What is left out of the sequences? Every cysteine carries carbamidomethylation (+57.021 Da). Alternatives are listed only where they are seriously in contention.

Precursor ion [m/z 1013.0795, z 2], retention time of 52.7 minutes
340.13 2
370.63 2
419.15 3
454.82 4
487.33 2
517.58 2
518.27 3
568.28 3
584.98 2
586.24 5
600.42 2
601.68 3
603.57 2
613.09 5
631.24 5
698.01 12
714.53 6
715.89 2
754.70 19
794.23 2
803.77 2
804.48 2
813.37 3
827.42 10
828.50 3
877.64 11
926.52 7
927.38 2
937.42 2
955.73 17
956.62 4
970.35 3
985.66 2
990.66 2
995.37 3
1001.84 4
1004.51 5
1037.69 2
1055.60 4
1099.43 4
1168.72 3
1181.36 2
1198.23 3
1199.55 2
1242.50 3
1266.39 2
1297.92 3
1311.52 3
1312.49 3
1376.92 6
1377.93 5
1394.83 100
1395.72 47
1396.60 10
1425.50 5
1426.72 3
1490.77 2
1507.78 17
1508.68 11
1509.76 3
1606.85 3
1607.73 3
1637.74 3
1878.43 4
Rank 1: DGVFVLPELEVLNPDKLK
Est. probability: 90%
Other possibilities: -
Explained intensity: 73%
Observed mass: 2024.144 Da
Stretches of unproven order: G2-V3, P7-E8, P14-D15, K16-K18
Explained peaks: [(600.42, "y5"), (714.53, "y6 +N"), (827.42, "y7 +L"), (926.52, "y8 +V"), (1055.60, "y9 +E"), (1168.72, "y10 +L"), (584.98, "y10^2+"), (1394.83, "y12 +PE"), (698.01, "y12^2+"), (1507.78, "y13 +L"), (754.70, "y13^2+"), (1606.85, "y14 +V"), (877.64, "y15^2+ +F"), (955.73, "y17^2+ +GV"), (419.15, "b4"), (518.27, "b5 +V"), (631.24, "b6 +L"), (970.35, "b9 +PEL"), (1099.43, "b10 +E"), (1311.52, "b12 +VL"), (1425.50, "b13 +N"), (1637.74, "b15 +PD"), (1490.77, "y13-NH3"), (828.50, "y7 M+1"), (927.38, "y8 M+1"), (1312.49, "b12 M+1"), (1395.72, "y12 M+1"), (1508.68, "y13 M+1"), (1607.73, "y14 M+1")]

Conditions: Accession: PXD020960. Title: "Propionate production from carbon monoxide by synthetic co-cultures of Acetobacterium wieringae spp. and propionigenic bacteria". Organisms in this study: Acetobacterium wieringae and Anaerotignum neopropionicum DSM 3847. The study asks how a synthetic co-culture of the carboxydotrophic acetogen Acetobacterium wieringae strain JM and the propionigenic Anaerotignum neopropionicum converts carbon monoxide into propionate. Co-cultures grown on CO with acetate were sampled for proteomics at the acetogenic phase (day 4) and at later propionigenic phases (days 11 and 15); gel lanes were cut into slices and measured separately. Sample details: strain: Acetobacterium wieringae strain JM + Anaerotignum neopropionicum DSM 3847; material: cell pellet; treatment: carbon monoxide with 20 mM acetate; medium: basal medium with 1 mM formate, 0.1 g/L yeast extract, 20 mM acetate, CO/N2/CO2 (50:30:20) headspace; time: day 15; extract: SDS lysate, in-gel trypsin digest; fraction: gel slice 1. Digested with trypsin. Spectra were recorded on LTQ Orbitrap using CID fragmentation. Low-resolution MS/MS; allow 0.5 m/z on fragment masses.